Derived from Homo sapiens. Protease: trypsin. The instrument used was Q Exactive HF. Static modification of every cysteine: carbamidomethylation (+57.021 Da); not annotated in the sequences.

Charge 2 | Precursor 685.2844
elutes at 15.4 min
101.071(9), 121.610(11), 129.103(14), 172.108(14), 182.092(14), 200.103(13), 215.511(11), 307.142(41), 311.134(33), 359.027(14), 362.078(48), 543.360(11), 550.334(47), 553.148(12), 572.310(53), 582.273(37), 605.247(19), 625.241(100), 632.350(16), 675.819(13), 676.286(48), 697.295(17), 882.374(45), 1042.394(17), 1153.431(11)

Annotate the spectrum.
y2 at 307.142, y4 at 582.273, y5 at 697.295, y7 at 882.374, y8 at 1042.394, b2 at 200.103, y1-H2O at 129.103, y9-NH3 at 1153.431, b2-H2O at 182.092, b3-NH3 at 311.134, a1 at 101.071, a2 at 172.108

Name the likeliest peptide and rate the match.
QAQCGQDFQCK, 99%

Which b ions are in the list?
b2.

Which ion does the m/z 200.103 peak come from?
Peak at m/z 200.103, assigned b2: the first 2 residues (QA), charge 1+.

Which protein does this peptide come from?
Complement component C8 alpha chain (C8A, P07357), residues 93 to 103.

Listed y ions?
y2, y4, y5, y7 and y8.